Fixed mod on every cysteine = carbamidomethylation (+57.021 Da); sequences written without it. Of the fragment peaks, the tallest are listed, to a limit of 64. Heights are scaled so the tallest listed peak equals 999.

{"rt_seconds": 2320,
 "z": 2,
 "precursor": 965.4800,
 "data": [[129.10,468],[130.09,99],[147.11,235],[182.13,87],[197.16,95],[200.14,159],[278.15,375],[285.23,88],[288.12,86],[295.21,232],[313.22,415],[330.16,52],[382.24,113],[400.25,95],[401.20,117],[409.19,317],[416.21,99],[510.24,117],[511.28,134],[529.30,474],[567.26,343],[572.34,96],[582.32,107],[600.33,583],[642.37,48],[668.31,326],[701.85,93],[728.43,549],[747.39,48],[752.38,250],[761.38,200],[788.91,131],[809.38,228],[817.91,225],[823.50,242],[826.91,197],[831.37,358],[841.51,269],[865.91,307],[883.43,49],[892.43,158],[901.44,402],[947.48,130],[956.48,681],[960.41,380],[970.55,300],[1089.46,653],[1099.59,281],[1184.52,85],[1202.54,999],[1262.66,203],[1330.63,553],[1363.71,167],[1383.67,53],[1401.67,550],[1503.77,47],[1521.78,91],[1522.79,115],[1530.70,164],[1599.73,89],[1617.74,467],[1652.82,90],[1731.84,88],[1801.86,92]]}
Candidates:
* KAISEAKLEEYTGTMMK - 99%
Modified residues: none
Elemental formula: C83H140N20O28S2
Explained intensity: 96%
Source protein: Secretagogin (SCGN, O76038)
Protein's organism: Homo sapiens
Order not shown by the fragments: none
Ions assigned: {"129.10": "y1-H2O+", "130.09": "y1-NH3+", "147.11": "y1+", "182.13": "b2-H2O+", "200.14": "b2+", "278.15": "y2+", "285.23": "a3+", "288.12": "internal-SEA", "295.21": "b3-H2O+", "313.22": "b3+", "330.16": "internal-ISE", "382.24": "b4-H2O+", "400.25": "b4+", "401.20": "internal-AISE", "409.19": "y3+", "416.21": "internal-SEAK", "510.24": "y4+", "511.28": "b5-H2O+", "529.30": "b5+", "567.26": "y5+", "572.34": "a6+", "582.32": "b6-H2O+", "600.33": "b6+", "668.31": "y6+", "728.43": "b7+", "752.38": "b14-H2O++", "761.38": "b14++", "809.38": "y14++", "817.91": "b15-H2O++", "823.50": "b8-H2O+", "826.91": "b15++", "831.37": "y7+", "841.51": "b8+", "865.91": "y15++", "883.43": "b16-H2O++", "892.43": "b16++", "901.44": "y16++", "956.48": "parent-H2O++", "960.41": "y8+", "970.55": "b9+", "1089.46": "y9+", "1099.59": "b10+", "1184.52": "y10-H2O+", "1202.54": "y10+", "1262.66": "b11+", "1330.63": "y11+", "1363.71": "b12+", "1383.67": "y12-H2O+", "1401.67": "y12+", "1503.77": "b14-H2O+", "1521.78": "b14+", "1522.79": "b14+ iso1", "1530.70": "y13+", "1599.73": "y14-H2O+", "1617.74": "y14+", "1652.82": "b15+", "1801.86": "y16+"}

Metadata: Sample from Homo sapiens. Protease for the digest: trypsin. Ions fragmented via HCD.